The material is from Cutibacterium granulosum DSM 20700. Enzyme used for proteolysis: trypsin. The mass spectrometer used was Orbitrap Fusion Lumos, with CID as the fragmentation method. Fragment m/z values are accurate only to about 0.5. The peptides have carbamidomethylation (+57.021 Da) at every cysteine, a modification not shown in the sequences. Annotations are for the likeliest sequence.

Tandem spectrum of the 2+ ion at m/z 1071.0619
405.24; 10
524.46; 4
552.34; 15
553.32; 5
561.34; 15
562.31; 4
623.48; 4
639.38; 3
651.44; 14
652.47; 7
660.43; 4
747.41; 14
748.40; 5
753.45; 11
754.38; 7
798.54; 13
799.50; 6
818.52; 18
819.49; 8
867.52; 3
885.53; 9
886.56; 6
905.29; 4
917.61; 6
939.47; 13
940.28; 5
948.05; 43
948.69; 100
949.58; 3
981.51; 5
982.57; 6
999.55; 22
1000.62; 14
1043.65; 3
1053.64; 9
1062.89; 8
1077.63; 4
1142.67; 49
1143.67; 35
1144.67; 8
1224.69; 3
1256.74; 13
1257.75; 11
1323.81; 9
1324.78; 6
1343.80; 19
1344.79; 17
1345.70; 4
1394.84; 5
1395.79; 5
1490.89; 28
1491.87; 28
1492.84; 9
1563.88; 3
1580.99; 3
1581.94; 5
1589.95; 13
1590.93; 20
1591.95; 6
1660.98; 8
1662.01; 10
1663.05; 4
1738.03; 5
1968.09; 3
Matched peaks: 405.24 y3 +TER, 561.34 y5 +GV, 660.43 y6 +V, 747.41 y7 +S, 818.52 y8 +A, 917.61 y9 +V, 1142.67 y11 +PQ, 1256.74 y12 +N, 1343.80 y13 +S, 1490.89 y14 +F, 1589.95 y15 +V, 1660.98 y16 +A, 948.05 y18 2+ +PH, 552.34 b5, 651.44 b6 +V, 798.54 b7 +F, 885.53 b8 +S, 999.55 b9 +N, 1224.69 b11 +PQ, 1323.81 b12 +V, 1394.84 b13 +A, 1580.99 b15 +SV, 867.52 b8-H2O, 981.51 b9-H2O, 982.57 b9-NH3, 1563.88 b15-NH3, 524.46 a5, 623.48 a6, 553.32 b5 isotope, 562.31 y5 isotope, 652.47 b6 isotope, 748.40 y7 isotope, 799.50 b7 isotope, 819.49 y8 isotope, 886.56 b8 isotope, 1000.62 b9 isotope, 1143.67 y11 isotope, 1257.75 y12 isotope, 1324.78 b12 isotope, 1344.79 y13 isotope, 1395.79 b13 isotope, 1491.87 y14 isotope, 1662.01 y16 isotope
ID: FVPHAVFSNPQVASVGVTER
Reliability: almost certain, 99%
Alternatives: none found
Mass error: +1.3 ppm
Share of listed intensity explained: 69%
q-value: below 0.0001